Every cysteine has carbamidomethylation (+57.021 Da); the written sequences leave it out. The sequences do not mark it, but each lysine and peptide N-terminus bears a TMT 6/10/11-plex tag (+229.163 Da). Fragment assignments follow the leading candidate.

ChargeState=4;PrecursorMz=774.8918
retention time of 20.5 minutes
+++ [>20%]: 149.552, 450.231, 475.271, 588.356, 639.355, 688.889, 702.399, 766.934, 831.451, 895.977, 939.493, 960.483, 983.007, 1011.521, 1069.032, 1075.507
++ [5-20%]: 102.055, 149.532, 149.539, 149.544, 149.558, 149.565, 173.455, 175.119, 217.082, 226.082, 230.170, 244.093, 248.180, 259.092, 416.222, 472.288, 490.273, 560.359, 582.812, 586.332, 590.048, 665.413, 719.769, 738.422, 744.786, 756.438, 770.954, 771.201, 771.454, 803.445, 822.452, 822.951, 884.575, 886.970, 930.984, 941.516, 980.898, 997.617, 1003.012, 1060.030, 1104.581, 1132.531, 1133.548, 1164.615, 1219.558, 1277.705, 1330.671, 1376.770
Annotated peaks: 588.36: b4 | 766.93: y13(2+) | 475.27: b3 | 702.40: b5 | 688.89: y11(2+) | 939.49: y16(2+) | 895.98: y15(2+) | 1011.52: y18(2+) | 1069.03: y19(2+) | 639.36: y10(2+) | 983.01: y17(2+) | 960.48: b7 | 1075.51: b8 | 450.23: y4 | 1133.55: y20(2+) | 582.81: y9(2+) | 738.42: y12(2+) | 244.09: int(NE) | 102.06: imm(E) | 1132.53: b9 | 1164.62: y9 | 822.95: y14-H2O(2+) isotope | 1277.71: y10 | 1219.56: b10 | 886.97: y15-H2O(2+) | 1003.01: y18-NH3(2+) | 230.17: intact tag | 822.45: y14-H2O(2+) | 1376.77: y11 | 217.08: int(SE) | 1060.03: y19-H2O(2+) | 226.08: int(NE-H2O) | 490.27: y7(2+) | 560.36: a4 | 930.98: y16-NH3(2+) | 175.12: y1 | 259.09: int(EE)
Sequence: SSAINEEDGSSEEGVVINAGKDSTSR
Chance of being right: 99%
Modifications: only the fixed ones | Calculated mass: 3095.5260 Da | Matched intensity: 70% | Protein match: Protein MENT (MENT, Q9BUN1) | Residues: 97-122

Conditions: Sampled organism(s): Homo sapiens. Digestion of the proteins employed trypsin. Recorded with HCD fragmentation (instrument: Orbitrap Fusion).